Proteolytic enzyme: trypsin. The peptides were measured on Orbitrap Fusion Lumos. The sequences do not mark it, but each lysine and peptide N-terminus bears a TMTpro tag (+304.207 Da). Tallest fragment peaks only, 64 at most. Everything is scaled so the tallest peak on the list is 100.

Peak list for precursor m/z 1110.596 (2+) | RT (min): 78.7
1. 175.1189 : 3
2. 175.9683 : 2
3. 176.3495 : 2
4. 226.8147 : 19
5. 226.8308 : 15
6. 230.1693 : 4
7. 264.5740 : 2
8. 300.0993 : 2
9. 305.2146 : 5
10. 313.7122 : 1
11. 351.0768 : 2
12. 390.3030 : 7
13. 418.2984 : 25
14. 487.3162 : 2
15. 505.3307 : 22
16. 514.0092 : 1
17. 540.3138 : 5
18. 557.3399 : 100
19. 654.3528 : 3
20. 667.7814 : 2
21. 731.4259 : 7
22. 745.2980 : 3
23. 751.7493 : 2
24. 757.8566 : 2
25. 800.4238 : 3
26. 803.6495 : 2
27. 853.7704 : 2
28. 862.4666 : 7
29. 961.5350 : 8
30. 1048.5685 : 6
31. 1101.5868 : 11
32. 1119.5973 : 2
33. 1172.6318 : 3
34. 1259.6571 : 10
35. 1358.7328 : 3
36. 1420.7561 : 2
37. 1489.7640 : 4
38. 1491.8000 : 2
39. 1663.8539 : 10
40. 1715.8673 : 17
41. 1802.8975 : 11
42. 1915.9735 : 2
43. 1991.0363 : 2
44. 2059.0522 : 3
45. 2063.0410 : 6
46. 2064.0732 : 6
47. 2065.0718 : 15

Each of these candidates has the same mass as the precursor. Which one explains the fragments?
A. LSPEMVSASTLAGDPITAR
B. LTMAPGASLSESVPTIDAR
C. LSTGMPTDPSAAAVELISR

Choice A (LSPEMVSASTLAGDPITAR). Matches among the b and y ions: 20 for A, 3 for B and 5 for C.

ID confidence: 0.99
Assigned peaks: y1 at 175.12 | cleaved tag at 305.21 | a1 at 390.30 | b1 at 418.30 | b2-H2O at 487.32 | b2 at 505.33 | y5-NH3 at 540.31 | y5 at 557.34 | y6-H2O at 654.35 | b4 at 731.43 | y8 at 800.42 | b5 at 862.47 | b6 at 961.54 | b7 at 1048.57 | y11 at 1101.59 | b8 at 1119.60 | y12 at 1172.63 | y13 at 1259.66 | y14 at 1358.73 | b11 at 1420.76 | y15 at 1489.76 | b12 at 1491.80 | b14 at 1663.85 | y17 at 1715.87 | y18 at 1802.90